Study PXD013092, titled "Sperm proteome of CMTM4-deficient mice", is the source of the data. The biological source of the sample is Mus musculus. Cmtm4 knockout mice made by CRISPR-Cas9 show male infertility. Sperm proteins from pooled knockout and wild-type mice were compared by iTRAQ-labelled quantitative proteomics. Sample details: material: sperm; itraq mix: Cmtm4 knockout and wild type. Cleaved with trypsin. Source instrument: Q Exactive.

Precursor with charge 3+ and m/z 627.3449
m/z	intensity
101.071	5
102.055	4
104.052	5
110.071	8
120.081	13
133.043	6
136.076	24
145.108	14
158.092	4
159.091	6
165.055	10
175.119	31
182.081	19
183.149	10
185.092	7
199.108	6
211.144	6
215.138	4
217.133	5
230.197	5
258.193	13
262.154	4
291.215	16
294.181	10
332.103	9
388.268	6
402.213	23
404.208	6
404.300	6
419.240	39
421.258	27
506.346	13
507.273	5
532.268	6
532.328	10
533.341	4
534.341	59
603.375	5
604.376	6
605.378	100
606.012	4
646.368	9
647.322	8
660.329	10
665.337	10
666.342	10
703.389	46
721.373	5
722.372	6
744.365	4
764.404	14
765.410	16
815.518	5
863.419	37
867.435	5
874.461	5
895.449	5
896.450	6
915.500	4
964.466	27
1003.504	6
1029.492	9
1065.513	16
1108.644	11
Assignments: 175.12 (y1 +R), 419.24 (y3 +PF), 532.33 (y4 +L), 646.37 (y5 +N), 703.39 (y6 +G), 863.42 (y7 +C[Carbamidomethyl]), 964.47 (y8 +T), 1065.51 (y9 +T), 258.19 (b1 +[iTRAQ4plex]-L), 421.26 (b2 +Y), 534.34 (b3 +L), 605.38 (b4 +A), 815.52 (b6 +PL), 158.09 (y1-NH3), 402.21 (y3-NH3), 665.34 (y12-NH3 2+), 230.20 (a1), 506.35 (a3), 183.15 (internal-PL-CO), 211.14 (internal-PL), 215.14 (internal-LT), 332.10 (internal-C[Carbamidomethyl]GN), 120.08 (F immonium), 133.04 (C(cam) immonium), 136.08 (Y immonium), 145.11 (cleaved tag)
Leading candidate: [iTRAQ4plex]-LYLAPLTTC[Carbamidomethyl]GNLPFR
Probability: 99%
Alternative assignments: nothing close
Chemical formula: C84[13C]3H138N21[15N]O22S; Monoisotopic mass: 1879.0148 Da; Mass error: -1.0 ppm; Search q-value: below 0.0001; Protein's organism: Mus musculus